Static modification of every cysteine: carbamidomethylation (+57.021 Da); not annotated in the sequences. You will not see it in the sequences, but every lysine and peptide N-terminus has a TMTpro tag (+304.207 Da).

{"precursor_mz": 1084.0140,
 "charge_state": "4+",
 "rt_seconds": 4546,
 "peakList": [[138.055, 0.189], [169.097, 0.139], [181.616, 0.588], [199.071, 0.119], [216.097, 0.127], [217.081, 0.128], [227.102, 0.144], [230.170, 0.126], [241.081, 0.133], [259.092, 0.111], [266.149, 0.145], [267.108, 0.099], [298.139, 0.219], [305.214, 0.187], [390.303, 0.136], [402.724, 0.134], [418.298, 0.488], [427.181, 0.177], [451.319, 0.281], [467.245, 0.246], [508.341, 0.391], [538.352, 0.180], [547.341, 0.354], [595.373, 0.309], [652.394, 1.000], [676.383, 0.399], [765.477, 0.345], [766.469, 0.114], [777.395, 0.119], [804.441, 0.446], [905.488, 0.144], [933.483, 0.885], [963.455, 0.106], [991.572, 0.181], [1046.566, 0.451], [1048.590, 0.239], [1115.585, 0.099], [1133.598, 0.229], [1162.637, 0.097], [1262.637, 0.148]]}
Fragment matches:
y1: 451.319
y2: 508.341
y3: 595.373
y4: 652.394
y5: 765.477
y7: 991.572
y8: 1048.590
y9: 1162.637
b1: 418.298
b2: 547.341
b3: 676.383
b4: 804.441
b5: 933.483
b6: 1046.566
b7: 1133.598
b8: 1262.637
b7-H2O: 1115.585
a1: 390.303
a5: 905.488
internal-PA: 169.097
internal-SE-H2O: 199.071
internal-NT: 216.097
internal-SE: 217.081
internal-PE: 227.102
internal-EE-H2O: 241.081
internal-EE: 259.092
internal-PAE: 298.139
internal-PAEE: 427.181
whole tag: 305.214
Proposed sequence: IEEQELSENTS(ph)LPAEEANGSLSEEEANGPELGSGK (confidence 40%) / IEEQELSENT(ph)SLPAEEANGSLSEEEANGPELGSGK (confidence 30%) / IEEQELSENTSLPAEEANGS(ph)LSEEEANGPELGSGK (confidence 10%) / IEEQELSENTSLPAEEANGSLS(ph)EEEANGPELGSGK (confidence 10%)
Same sequence; the site is what is uncertain.
From protein: Telomerase Cajal body protein 1 (WRAP53, Q9BUR4)
Protein positions: 93-127
Protein's organism: Homo sapiens
Precursor neutral mass: 4332.027 Da

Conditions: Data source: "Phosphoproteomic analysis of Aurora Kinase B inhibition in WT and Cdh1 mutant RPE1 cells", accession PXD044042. Source species: Homo sapiens. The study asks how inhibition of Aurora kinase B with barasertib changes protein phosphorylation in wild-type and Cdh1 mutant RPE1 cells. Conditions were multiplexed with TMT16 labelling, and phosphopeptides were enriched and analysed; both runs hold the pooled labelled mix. Recorded for this sample: strain: RPE1; material: cells; tmt mix: wild type and Cdh1 mutant, barasertib and untreated. The sample was digested using trypsin. Fragment spectra were generated by HCD and measured on Orbitrap Eclipse.